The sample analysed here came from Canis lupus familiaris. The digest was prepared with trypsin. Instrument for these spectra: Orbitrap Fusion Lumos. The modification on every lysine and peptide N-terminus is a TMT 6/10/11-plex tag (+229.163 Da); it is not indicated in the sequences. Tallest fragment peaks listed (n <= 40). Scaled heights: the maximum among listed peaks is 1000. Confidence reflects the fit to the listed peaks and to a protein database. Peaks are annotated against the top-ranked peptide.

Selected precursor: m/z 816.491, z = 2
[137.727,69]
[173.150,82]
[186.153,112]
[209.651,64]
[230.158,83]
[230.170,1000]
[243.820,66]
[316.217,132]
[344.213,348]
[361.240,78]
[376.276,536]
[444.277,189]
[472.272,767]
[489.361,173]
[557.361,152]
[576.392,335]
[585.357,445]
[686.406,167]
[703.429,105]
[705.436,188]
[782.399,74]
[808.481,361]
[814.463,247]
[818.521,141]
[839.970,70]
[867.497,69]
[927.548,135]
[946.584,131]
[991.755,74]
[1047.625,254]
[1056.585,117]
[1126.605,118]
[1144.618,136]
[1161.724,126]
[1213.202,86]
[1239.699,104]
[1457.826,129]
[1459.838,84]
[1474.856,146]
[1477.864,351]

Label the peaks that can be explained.
376.276 y1 +K
489.361 y2 +L
576.392 y3 +S
705.436 y4 +E
818.521 y5 +L
946.584 y6 +Q
1047.625 y7 +T
344.213 b1 +N
472.272 b2 +Q
585.357 b3 +I
686.406 b4 +T
814.463 b5 +Q
927.548 b6 +L
1056.585 b7 +E
1126.605 b8-NH3
316.217 a1
444.277 a2
557.361 a3
230.170 whole tag

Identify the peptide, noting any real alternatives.
NQITQLESLK, 99%

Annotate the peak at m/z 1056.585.
The peak at m/z 1056.585 comes from b7, that is, the first 7 residues (NQITQLE), charge 1+.

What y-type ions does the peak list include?
y1, y2, y3, y4, y5, y6 and y7.